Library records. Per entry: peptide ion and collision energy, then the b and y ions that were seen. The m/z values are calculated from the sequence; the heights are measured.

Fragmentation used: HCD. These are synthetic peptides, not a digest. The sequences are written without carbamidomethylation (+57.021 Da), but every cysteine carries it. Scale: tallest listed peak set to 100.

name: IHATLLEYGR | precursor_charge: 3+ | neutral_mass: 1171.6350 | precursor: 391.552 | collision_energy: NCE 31
175.119; I=30 = y1
198.106; I=7 = y3^2
232.140; I=40 = y2
251.150; I=14 = b2
262.627; I=1 = y4^2
319.169; I=4 = y5^2
322.187; I=12 = b3
395.204; I=94 = y3
423.235; I=31 = b4
426.235; I=1 = y7^2
524.246; I=100 = y4
536.319; I=61 = b5
637.330; I=6 = y5
649.403; I=18 = b6
778.446; I=4 = b7

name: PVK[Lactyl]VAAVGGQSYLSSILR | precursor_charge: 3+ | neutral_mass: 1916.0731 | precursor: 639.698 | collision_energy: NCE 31
175.119; I=100 = y1
197.128; I=20 = b2
397.245; I=43 = b3
401.287; I=18 = y3
488.319; I=21 = y4
496.313; I=20 = b4
567.350; I=73 = b5
575.351; I=70 = y5
688.435; I=98 = y6
737.456; I=31 = b7
794.477; I=7 = b8
851.499; I=28 = y7
1180.632; I=43 = y11

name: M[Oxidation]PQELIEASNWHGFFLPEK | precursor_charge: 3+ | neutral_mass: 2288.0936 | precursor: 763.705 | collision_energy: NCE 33
147.113; I=38 = y1
245.095; I=12 = b2
276.155; I=9 = y2
373.154; I=8 = b3
373.208; I=100 = y3
486.292; I=12 = y4
487.758; I=12 = y8^2
502.197; I=8 = b4
615.281; I=10 = b5
633.361; I=5 = y5
681.336; I=10 = y11^2
716.854; I=6 = y12^2
728.365; I=5 = b6
781.375; I=12 = y13^2
828.877; I=5 = b14^2
837.451; I=26 = y7
837.917; I=9 = y14^2
857.407; I=5 = b7
928.444; I=5 = b8
974.509; I=18 = y8
1015.477; I=19 = b9
1160.589; I=5 = y9
1274.632; I=5 = y10
1361.664; I=8 = y11
1432.701; I=6 = y12
1561.743; I=9 = y13

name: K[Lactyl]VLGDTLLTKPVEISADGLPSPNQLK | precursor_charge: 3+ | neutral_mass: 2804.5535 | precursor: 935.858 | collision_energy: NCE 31
147.113; I=29 = y1
260.197; I=9 = y2
300.192; I=87 = b2
388.255; I=5 = y3
413.276; I=37 = b3
585.324; I=2 = b5
599.351; I=59 = y5
670.364; I=2 = y13^2
686.383; I=17 = y6
734.886; I=11 = y14^2
783.436; I=100 = y7
790.469; I=16 = b14^2
799.456; I=11 = b7
896.520; I=8 = y8
953.541; I=46 = y9
1013.588; I=1 = b9
1068.568; I=22 = y10
1141.683; I=8 = b10
1226.638; I=9 = y12
1253.692; I=28 = y24^2
1339.722; I=14 = y13
1468.764; I=8 = y14
1664.885; I=38 = y16

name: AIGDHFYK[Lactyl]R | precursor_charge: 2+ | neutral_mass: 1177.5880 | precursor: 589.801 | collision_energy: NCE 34
175.119; I=53 = y1
185.128; I=21 = b2
242.150; I=8 = b3
357.177; I=3 = b4
375.235; I=12 = y2
411.716; I=60 = y5^2
469.230; I=12 = y6^2
494.236; I=11 = b5
497.741; I=67 = y7^2
538.298; I=49 = y3
554.283; I=31 = y8^2
641.304; I=7 = b6
685.367; I=79 = y4
804.367; I=3 = b7
822.426; I=57 = y5
937.453; I=9 = y6
994.474; I=100 = y7
1004.484; I=2 = b8
1107.558; I=2 = y8

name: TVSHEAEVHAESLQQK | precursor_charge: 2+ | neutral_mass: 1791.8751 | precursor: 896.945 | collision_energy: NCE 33
147.113; I=19 = y1
201.123; I=22 = b2
275.171; I=42 = y2
403.230; I=20 = y3
425.214; I=30 = b4
516.314; I=10 = y4
531.254; I=9 = b10^2
554.257; I=56 = b5
595.775; I=27 = b11^2
603.346; I=38 = y5
625.294; I=41 = b6
639.291; I=27 = b12^2
695.833; I=15 = b13^2
732.389; I=43 = y6
753.371; I=34 = y13^2
754.337; I=77 = b7
759.863; I=25 = b14^2
796.887; I=68 = y14^2
803.426; I=51 = y7
853.405; I=39 = b8
940.485; I=100 = y8
990.464; I=32 = b9
1039.553; I=34 = y9
1061.501; I=29 = b10
1168.596; I=27 = y10
1190.544; I=26 = b11
1239.633; I=84 = y11
1277.576; I=22 = b12
1368.675; I=60 = y12
1505.734; I=13 = y13
1518.718; I=24 = b14
1592.766; I=19 = y14

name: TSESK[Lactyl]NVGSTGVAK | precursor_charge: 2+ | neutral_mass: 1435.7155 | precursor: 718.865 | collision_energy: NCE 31
147.113; I=73 = y1
189.087; I=18 = b2
218.150; I=31 = y2
310.174; I=6 = y7^2
317.218; I=4 = y3
318.130; I=5 = b3
374.240; I=7 = y4
475.287; I=9 = y5
516.788; I=13 = y10^2
532.249; I=1 = b10^2
562.320; I=7 = y6
605.278; I=8 = b5
619.341; I=100 = y7
818.389; I=11 = b7
832.452; I=40 = y9
1032.568; I=20 = y10
1063.490; I=1 = b10
1119.600; I=22 = y11
1248.643; I=4 = y12
1335.675; I=2 = y13

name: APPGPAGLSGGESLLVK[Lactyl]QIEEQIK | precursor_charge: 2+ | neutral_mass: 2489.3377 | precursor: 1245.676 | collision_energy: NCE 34
147.113; I=75 = y1
169.097; I=100 = b2
260.197; I=79 = y2
266.150; I=19 = b3
323.171; I=33 = b4
388.255; I=19 = y3
420.224; I=23 = b5
491.261; I=21 = b6
517.298; I=51 = y4
646.341; I=46 = y5
661.367; I=35 = b8
759.425; I=34 = y6
887.483; I=54 = y7
991.484; I=13 = b12
1078.516; I=10 = b13
1087.599; I=83 = y8
1161.631; I=33 = y22^2
1172.623; I=13 = b23^2
1186.668; I=33 = y9
1191.600; I=23 = b14
1210.158; I=88 = y23^2
1299.752; I=26 = y10
1304.684; I=20 = b15
1403.753; I=27 = b16
1499.868; I=20 = y12
1603.869; I=12 = b17
1685.932; I=15 = y14
1742.953; I=14 = y15
1829.985; I=21 = y16

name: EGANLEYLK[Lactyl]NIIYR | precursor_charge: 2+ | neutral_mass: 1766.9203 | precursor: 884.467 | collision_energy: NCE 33
175.119; I=79 = y1
187.071; I=14 = b2
258.108; I=10 = b3
338.182; I=15 = y2
372.151; I=9 = b4
451.266; I=21 = y3
485.235; I=12 = b5
564.350; I=11 = y4
678.393; I=20 = y5
878.509; I=49 = y6
991.594; I=45 = y7
1154.657; I=100 = y8
1204.584; I=12 = b10
1283.699; I=75 = y9
1396.783; I=12 = y10

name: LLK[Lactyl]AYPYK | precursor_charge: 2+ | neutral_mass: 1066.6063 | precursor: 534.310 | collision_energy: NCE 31
147.113; I=82 = y1
227.175; I=17 = b2
310.176; I=12 = y2
331.200; I=20 = b5^2
407.229; I=100 = y3
421.226; I=16 = y6^2
427.292; I=11 = b3
461.258; I=14 = b7^2
477.768; I=3 = y7^2
498.329; I=5 = b4
570.292; I=25 = y4
641.329; I=25 = y5
661.392; I=7 = b5
841.445; I=74 = y6
954.529; I=21 = y7

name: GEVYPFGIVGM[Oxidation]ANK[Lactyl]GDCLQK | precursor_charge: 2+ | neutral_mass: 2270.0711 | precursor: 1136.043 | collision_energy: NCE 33
147.113; I=10 = y1
187.071; I=66 = b2
275.171; I=11 = y2
286.140; I=100 = b3
449.203; I=6 = b4
546.256; I=4 = b5
720.334; I=9 = y6
750.346; I=7 = b7
863.430; I=13 = b8
920.451; I=13 = y7
962.498; I=4 = b9
1062.990; I=28 = b19^2
1309.588; I=7 = y11
1578.761; I=6 = y14

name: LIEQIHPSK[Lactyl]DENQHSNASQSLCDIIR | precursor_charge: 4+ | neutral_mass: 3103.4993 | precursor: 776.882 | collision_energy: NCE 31
175.119; I=59 = y1
201.147; I=1 = y3^2
227.175; I=100 = b2
288.203; I=7 = y2
356.218; I=15 = b3
401.287; I=54 = y3
484.277; I=15 = b4
516.314; I=37 = y4
581.288; I=2 = b14^3
597.361; I=10 = b5
617.327; I=3 = b10^2
671.992; I=3 = b17^3
681.849; I=4 = b11^2
734.420; I=29 = b6
772.700; I=7 = b20^3
810.395; I=2 = b21^3
814.894; I=1 = y14^2
871.429; I=1 = b14^2
914.945; I=19 = b15^2
960.118; I=6 = y24^3
993.950; I=7 = y17^2
1004.519; I=9 = y8
1007.485; I=17 = b17^2
1051.001; I=9 = b18^2
1091.551; I=4 = y9
1115.030; I=9 = b19^2
1311.122; I=1 = y22^2
1375.152; I=5 = y23^2
1409.159; I=1 = b24^2
1496.215; I=5 = y25^2
1604.792; I=3 = b13
1628.781; I=7 = y14

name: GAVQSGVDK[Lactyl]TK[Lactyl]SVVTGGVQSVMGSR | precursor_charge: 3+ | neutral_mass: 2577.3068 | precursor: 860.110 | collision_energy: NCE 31
129.066; I=3 = b2
175.119; I=29 = y1
228.134; I=52 = b3
262.151; I=2 = y2
319.172; I=33 = y3
356.193; I=14 = b4
382.690; I=2 = y7^2
443.225; I=9 = b5
450.213; I=25 = y4
489.245; I=3 = y10^2
500.246; I=12 = b6
508.256; I=4 = b10^2
539.769; I=3 = y11^2
549.281; I=14 = y5
599.315; I=28 = b7
608.314; I=3 = b11^2
636.313; I=49 = y6
651.830; I=2 = b12^2
682.354; I=2 = y14^2
701.365; I=2 = b13^2
714.342; I=3 = b8
750.899; I=1 = b14^2
764.372; I=55 = y7
858.444; I=3 = b17^2
863.440; I=13 = y8
914.458; I=10 = b9
920.462; I=40 = y9
977.483; I=83 = y10
1015.505; I=14 = b10
1015.524; I=14 = b20^2
1078.531; I=100 = y11
1112.068; I=1 = y21^2
1159.089; I=1 = b23^2
1177.599; I=42 = y12
1215.622; I=11 = b11
1276.668; I=3 = y13
1302.654; I=3 = b12
1363.700; I=11 = y14
1401.722; I=3 = b13
1500.790; I=4 = b14
1563.816; I=3 = y15
1658.859; I=1 = b16